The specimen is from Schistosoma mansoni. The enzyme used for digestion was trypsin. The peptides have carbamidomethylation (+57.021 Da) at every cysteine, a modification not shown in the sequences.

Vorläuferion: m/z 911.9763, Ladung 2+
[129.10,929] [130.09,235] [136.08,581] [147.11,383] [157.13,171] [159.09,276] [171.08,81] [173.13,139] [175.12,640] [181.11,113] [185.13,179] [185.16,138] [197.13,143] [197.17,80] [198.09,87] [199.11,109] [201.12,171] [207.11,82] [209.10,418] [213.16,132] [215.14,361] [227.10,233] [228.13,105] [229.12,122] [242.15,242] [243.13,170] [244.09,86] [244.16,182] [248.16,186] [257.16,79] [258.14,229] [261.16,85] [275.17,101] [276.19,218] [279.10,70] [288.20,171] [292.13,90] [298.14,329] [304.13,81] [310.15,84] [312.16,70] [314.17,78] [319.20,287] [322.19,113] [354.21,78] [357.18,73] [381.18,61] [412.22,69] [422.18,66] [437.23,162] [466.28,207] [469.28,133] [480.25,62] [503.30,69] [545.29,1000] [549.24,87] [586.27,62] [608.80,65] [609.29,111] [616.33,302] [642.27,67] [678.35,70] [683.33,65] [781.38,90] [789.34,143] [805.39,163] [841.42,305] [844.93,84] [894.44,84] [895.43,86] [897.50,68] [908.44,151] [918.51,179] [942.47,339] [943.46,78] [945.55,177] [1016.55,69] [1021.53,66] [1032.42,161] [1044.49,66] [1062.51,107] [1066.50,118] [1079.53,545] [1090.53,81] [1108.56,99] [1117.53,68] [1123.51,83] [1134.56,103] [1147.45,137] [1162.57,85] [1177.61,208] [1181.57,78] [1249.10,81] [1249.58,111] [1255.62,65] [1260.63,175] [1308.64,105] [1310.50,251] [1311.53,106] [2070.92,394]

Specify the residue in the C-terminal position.
K = lysine.

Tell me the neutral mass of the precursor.
That works out to 1821.938 Da: (m/z − 1.00728) × 2.

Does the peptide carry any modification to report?
None.

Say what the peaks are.
- 147.11: y1
- 248.16: y2
- 319.20: y3
- 545.29: y5
- 616.33: y6
- 1260.63: y12
- 678.35: b6
- 1108.56: b10
- 129.10: y1-H2O
- 130.09: y1-NH3
- 199.11: b2-NH3
- 1090.53: b10-H2O
- 275.17: a3

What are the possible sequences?
KSSFIDESITVAPEATK 99%

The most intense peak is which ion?
m/z 545.29 is labelled y5, which refers to the last 5 residues (PEATK), charge 1+.